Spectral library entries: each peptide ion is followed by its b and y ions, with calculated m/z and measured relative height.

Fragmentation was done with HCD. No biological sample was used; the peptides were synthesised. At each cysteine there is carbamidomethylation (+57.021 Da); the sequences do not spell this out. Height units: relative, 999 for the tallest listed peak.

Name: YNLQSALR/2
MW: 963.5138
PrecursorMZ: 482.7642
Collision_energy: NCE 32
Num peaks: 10
175.119 170 y1
278.114 729 b2
288.203 60 y2
344.211 30 y6 2+
359.240 110 y3
391.198 180 b3
446.272 789 y4
574.331 709 y5
687.415 999 y6
801.458 370 y7

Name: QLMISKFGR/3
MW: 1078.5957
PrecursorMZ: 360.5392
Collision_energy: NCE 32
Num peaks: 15
175.119 300 y1
190.108 10 y3 2+
232.140 270 y2
242.150 20 b2
254.156 70 y4 2+
297.672 160 y5 2+
354.214 100 y6 2+
373.190 20 b3
379.209 999 y3
419.734 50 y7 2+
476.276 20 y8 2+
507.304 240 y4
594.336 839 y5
707.420 170 y6
838.460 30 y7

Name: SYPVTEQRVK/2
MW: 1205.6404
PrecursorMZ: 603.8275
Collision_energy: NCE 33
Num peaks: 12
147.113 70 y1
251.103 70 b2
348.155 30 b3
380.719 60 y6 2+
430.253 30 y7 2+
478.780 999 y8 2+
530.341 110 y4
560.311 40 y9 2+
659.383 110 y5
760.431 599 y6
859.500 250 y7
956.552 579 y8

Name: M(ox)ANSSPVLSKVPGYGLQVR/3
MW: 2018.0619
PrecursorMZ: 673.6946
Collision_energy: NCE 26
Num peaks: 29
175.119 20 y1
219.080 220 b2
333.123 80 b3
420.155 50 b4
445.248 290 y8 2+
494.782 50 y9 2+
507.187 40 b5
516.263 50 b10 2+
558.830 20 y10 2+
565.797 200 b11 2+
572.352 50 y5
602.346 60 y11 2+
658.888 50 y12 2+
703.308 30 b7
708.422 20 y13 2+
735.415 20 y6
756.948 400 y14 2+
792.436 60 y7
800.464 130 y15 2+
816.392 60 b8
843.981 220 y16 2+
889.489 999 y8
901.002 370 y17 2+
903.424 60 b9
936.521 100 y18 2+
988.557 90 y9
1031.519 40 b10
1130.587 50 b11
1203.684 30 y11

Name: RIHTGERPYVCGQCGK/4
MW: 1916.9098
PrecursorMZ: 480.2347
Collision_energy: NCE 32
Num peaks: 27
147.113 240 y1
204.134 340 y2
254.653 70 b4 2+
270.192 140 b2
283.164 30 b5 2+
355.141 100 y6 2+
364.165 330 y3
370.865 80 b9 3+
403.888 60 b10 3+
407.251 320 b3
425.736 50 b7 2+
451.873 60 y11 3+
457.231 30 b11 3+
476.238 999 b12 3+
492.223 40 y4
549.245 440 y5
550.249 140 y14 3+
555.794 480 b9 2+
605.328 400 b10 2+
677.306 170 y11 2+
685.343 70 b11 2+
705.816 440 y12 2+
709.276 380 y6
713.854 140 b12 2+
756.340 270 y13 2+
777.883 130 b13 2+
1068.460 30 y9

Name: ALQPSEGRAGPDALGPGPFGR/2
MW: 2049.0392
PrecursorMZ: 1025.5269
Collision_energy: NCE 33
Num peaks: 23
175.119 110 y1
185.128 80 b2
232.140 30 y2
313.187 60 b3
476.262 50 y4
630.336 100 y6
687.357 180 y7
712.873 310 y15 2+
800.441 50 y8
820.911 30 y17 2+
839.437 80 b8
869.437 220 y18 2+
871.478 999 y9
967.496 20 b10
986.505 30 y10
1083.558 60 y11
1140.580 160 y12
1179.575 849 b12
1211.617 190 y13
1250.612 50 b13
1363.696 70 b14
1420.718 120 b15
1574.792 30 b17

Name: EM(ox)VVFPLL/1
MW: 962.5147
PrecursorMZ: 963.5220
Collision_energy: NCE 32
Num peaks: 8
245.186 109 y2
277.085 727 b2
342.239 619 y3
376.154 999 b3
475.222 500 b4
489.307 543 y4
622.291 87 b5
832.427 22 b7

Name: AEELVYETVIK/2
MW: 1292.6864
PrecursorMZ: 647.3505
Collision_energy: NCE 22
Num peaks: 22
147.113 140 y1
201.087 809 b2
260.197 100 y2
330.130 699 b3
359.265 60 y3
426.247 40 y7 2+
443.214 559 b4
460.313 130 y4
482.789 10 y8 2+
542.282 360 b5
547.311 110 y9 2+
589.356 220 y5
611.832 20 y10 2+
705.345 50 b6
752.419 999 y6
834.388 20 b7
851.487 549 y7
935.436 10 b8
964.571 250 y8
1034.504 10 b9
1093.614 280 y9
1147.588 10 b10

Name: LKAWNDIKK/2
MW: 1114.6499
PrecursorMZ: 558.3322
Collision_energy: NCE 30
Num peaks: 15
147.113 207 y1
242.186 302 b2
275.208 113 y2
313.223 94 b3
388.292 113 y3
437.743 38 y7 2+
501.790 471 y8 2+
503.319 38 y4
617.362 75 y5
728.373 94 b6
803.441 245 y6
841.457 75 b7
874.478 999 y7
969.552 75 b8
1002.573 38 y8

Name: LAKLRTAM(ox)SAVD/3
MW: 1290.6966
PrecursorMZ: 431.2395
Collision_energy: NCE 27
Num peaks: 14
134.045 999 y1
185.128 160 b2
233.113 150 y2
426.307 10 b4
451.268 150 b8 2+
490.247 30 y9 2+
494.784 579 b9 2+
530.303 869 b10 2+
579.837 170 b11 2+
582.409 20 b5
754.493 20 b7
901.529 20 b8
988.561 20 b9
1059.598 110 b10

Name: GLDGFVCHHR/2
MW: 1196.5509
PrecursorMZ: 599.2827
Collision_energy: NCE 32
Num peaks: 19
171.113 380 b2
175.119 599 y1
286.140 150 b3
312.178 470 y2
343.161 80 b4
354.672 210 y5 2+
428.206 140 y6 2+
449.237 400 y3
456.716 719 y7 2+
490.230 80 b5
514.230 519 y8 2+
570.772 120 y9 2+
609.267 999 y4
708.336 859 y5
855.404 220 y6
886.388 60 b8
912.426 569 y7
1023.447 70 b9
1027.453 749 y8

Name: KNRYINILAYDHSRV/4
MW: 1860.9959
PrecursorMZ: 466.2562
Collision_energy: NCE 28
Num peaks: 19
249.643 624 y4 2+
307.156 125 y5 2+
338.200 250 b5 2+
361.219 500 y3
388.688 250 y6 2+
395.222 250 b6 2+
424.206 500 y7 2+
451.764 500 b7 2+
480.749 999 y8 2+
498.278 500 y4
508.306 250 b8 2+
537.291 250 y9 2+
543.825 375 b9 2+
578.641 999 y14 3+
594.312 250 y10 2+
613.305 250 y5
682.870 250 b11 2+
776.369 250 y6
847.406 250 y7

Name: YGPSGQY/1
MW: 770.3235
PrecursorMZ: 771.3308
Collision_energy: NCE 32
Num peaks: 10
221.092 90 b2
310.140 160 y2
318.145 60 b3
367.161 110 y3
405.177 110 b4
454.193 70 y4
462.198 160 b5
551.246 999 y5
590.257 230 b6
608.267 529 y6